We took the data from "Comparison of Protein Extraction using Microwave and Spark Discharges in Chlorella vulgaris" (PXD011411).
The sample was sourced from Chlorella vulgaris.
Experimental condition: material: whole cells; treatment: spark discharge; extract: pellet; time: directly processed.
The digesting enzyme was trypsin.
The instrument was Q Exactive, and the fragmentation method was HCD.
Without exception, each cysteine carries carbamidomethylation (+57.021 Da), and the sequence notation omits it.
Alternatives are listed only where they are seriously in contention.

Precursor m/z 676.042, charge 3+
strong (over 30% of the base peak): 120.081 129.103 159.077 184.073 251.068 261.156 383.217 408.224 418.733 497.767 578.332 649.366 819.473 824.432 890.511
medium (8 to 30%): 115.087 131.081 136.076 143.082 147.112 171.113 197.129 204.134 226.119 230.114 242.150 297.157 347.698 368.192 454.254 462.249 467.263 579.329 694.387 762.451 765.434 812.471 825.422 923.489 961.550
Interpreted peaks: internal AA-CO 115.087 | imm(F) 120.081 | y1-H2O 129.103 | y3^2 131.081 | internal AA 143.082 | y1 147.112 | b2 159.077 | internal AV 171.113 | y2 204.134 | internal PQ 226.119 | b3 230.114 | internal AAV 242.150 | y3 261.156 | internal APQ 297.157 | internal AAPQ 368.192 | y4 408.224 | internal PQAAV 467.263 | y6 578.332 | y7 649.366 | y8 762.451 | y9 819.473 | b10 824.432 | y10 890.511 | b11 923.489 | y11 961.550
Best hit: SAAPQAAVAGVAAAAGLAGLFGGK (confidence 99%)
Modified residues: none; Theoretical neutral mass: 2025.1007 Da; Backbone bonds with an ion: 14 of 23; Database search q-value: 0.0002; Species: Chlorella vulgaris; Observed mass: 2025.104 Da; Stretches of unproven order: S1-A2, P4-G10, G19-L20